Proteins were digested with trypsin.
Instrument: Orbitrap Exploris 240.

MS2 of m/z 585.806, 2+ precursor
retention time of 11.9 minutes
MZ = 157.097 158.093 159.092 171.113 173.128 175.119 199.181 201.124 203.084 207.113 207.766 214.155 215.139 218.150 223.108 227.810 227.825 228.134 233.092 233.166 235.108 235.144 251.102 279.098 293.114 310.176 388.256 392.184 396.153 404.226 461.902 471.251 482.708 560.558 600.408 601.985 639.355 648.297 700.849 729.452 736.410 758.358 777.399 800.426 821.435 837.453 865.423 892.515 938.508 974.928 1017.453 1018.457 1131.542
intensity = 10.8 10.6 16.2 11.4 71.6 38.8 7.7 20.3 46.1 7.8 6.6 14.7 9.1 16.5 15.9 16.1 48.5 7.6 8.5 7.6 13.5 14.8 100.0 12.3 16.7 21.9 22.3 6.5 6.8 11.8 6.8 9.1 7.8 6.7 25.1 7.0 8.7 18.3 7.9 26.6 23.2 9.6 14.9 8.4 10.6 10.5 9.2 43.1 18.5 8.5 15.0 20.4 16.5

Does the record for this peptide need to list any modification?
Negative.

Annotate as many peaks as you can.
mz,ion
218.150,y_2
388.256,y_4
600.408,y_6
729.452,y_7
892.515,y_8
279.098,b_2
201.124,y_2-NH3
251.102,a_2
392.184,int(YEV)

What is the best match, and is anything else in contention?
* DYYEVLGIAK - almost certain, 99%

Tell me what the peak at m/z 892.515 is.
m/z 892.515 is assigned as y_8, that is, the last 8 residues (YEVLGIAK), charge 1+.